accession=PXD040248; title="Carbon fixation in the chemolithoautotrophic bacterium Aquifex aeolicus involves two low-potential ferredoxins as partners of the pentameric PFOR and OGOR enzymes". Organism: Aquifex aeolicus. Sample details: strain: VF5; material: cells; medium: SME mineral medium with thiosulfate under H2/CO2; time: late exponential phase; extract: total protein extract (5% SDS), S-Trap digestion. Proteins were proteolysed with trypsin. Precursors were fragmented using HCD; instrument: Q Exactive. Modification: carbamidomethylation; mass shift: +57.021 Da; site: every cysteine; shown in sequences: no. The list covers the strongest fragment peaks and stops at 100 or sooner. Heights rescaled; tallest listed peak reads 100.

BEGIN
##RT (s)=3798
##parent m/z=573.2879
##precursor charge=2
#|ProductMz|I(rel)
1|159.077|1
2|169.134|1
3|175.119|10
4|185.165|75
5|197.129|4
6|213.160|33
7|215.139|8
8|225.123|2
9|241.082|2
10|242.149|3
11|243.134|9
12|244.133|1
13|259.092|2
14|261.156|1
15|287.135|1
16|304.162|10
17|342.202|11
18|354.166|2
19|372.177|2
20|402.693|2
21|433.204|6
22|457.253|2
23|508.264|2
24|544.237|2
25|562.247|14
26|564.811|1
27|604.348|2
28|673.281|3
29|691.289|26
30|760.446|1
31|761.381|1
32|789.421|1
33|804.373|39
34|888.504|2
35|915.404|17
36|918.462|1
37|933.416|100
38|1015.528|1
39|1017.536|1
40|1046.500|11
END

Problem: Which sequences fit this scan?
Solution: VIELEEEER [confident]

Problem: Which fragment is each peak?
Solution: 175.119 [y1]; 185.165 [a2]; 213.160 [b2]; 215.139 [int IE-CO]; 225.123 [int IE-H2O]; 241.082 [int EE-H2O]; 243.134 [int IE]; 259.092 [int EE]; 287.135 [y2-NH3]; 304.162 [y2]; 342.202 [b3]; 354.166 [int ELE-H2O]; 372.177 [int ELE]; 402.693 [y6(2+)]; 433.204 [y3]; 544.237 [y4-H2O]; 562.247 [y4]; 673.281 [y5-H2O]; 691.289 [y5]; 804.373 [y6]; 915.404 [y7-H2O]; 933.416 [y7]; 1046.500 [y8]

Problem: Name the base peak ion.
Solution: The ion y7 gives the peak at m/z 933.416; it corresponds to the last 7 residues (ELEEEER), charge 1+.